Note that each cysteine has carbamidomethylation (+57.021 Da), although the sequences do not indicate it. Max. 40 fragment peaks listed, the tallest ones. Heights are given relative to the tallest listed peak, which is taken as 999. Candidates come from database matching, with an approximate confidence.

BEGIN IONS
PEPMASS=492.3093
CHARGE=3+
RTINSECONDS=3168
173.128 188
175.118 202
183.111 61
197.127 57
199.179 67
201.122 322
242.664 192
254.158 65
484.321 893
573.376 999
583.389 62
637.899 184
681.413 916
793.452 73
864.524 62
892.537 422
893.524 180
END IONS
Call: ISEPRPIVVPVLR
P(correct): 50%
Not ruled out: LSEPRPIVVPVLR 50%
Identified fragments, taking the likeliest candidate: 573.376 y10++, 681.413 y12++, 484.321 y4, 201.122 b2, 175.118 y1, 242.664 y4++, 173.128 a2, 637.899 y11++, 793.452 b7, 254.158 int PR, 583.389 y5, 183.111 b2-H2O, 197.127 int VP

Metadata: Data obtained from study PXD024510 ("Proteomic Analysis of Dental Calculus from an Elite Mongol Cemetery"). Dental calculus demineralised and proteins extracted by SP3 modified for calculus, trypsin digestion; nanoLC on C18 HSS T3 column, Q Exactive or Q Exactive HF, data-dependent top-12 HCD. The sample: organism: Homo sapiens; material: dental calculus (archaeological); extract: SP3 protein extraction, trypsin digest. Protease: trypsin.